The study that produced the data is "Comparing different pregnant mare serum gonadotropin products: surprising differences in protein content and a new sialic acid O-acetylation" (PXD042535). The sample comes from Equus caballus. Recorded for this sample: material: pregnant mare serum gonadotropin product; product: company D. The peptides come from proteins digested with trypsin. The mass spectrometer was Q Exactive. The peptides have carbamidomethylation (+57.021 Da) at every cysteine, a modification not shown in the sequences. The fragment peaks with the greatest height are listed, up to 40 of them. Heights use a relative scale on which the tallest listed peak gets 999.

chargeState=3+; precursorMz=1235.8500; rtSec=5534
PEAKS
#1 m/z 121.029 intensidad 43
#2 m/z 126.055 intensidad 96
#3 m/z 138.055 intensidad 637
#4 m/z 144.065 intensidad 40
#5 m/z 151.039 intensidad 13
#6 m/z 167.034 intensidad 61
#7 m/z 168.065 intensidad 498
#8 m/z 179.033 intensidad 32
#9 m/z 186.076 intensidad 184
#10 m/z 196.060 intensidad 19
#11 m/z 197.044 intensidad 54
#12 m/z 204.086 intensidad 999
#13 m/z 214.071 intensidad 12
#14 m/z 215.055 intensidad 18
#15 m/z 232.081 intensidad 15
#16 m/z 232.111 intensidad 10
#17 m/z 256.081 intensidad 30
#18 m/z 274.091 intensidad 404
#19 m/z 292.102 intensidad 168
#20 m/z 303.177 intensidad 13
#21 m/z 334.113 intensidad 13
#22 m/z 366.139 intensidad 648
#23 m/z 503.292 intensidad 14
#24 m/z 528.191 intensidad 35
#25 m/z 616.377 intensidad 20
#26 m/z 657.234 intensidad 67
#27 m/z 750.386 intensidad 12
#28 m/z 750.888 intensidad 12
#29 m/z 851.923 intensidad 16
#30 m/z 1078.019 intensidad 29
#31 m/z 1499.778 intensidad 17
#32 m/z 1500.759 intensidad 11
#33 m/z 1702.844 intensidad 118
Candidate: CVYN(HexNAc4Hex5NeuAc2)FSILTVQR via the M+1 peak, probability 90%
PTMs: an N-glycan of composition HexNAc4Hex5NeuAc2 on N4
Monoisotopic mass: 3703.5327 Da
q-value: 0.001
Protein match: Lipocalin/cytosolic fatty-acid binding domain-containing protein (LOC100050100, A0A9L0RPN5)
Organism: Equus caballus
Measured neutral mass: 3704.528 Da (M+1 peak)
Residues whose order the peaks leave open: C1-I7, T9-V10, Q11-R12
Ion assignments: 303.177 (y2), 503.292 (y4), 616.377 (y5), 232.111 (a2), 138.055 (oxonium HexNAc fragment), 144.065 (oxonium HexNAc fragment), 168.065 (oxonium HexNAc-2H2O), 186.076 (oxonium HexNAc-H2O), 204.086 (oxonium HexNAc), 274.091 (oxonium NeuAc-H2O), 292.102 (oxonium NeuAc), 366.139 (oxonium HexHexNAc), 528.191 (oxonium Hex2HexNAc), 657.234 (oxonium HexHexNAcNeuAc), 750.386 (Y0²⁺), 851.923 (Y1²⁺), 1499.778 (Y0), 1702.844 (Y1), 750.888 (Y0²⁺ 13C)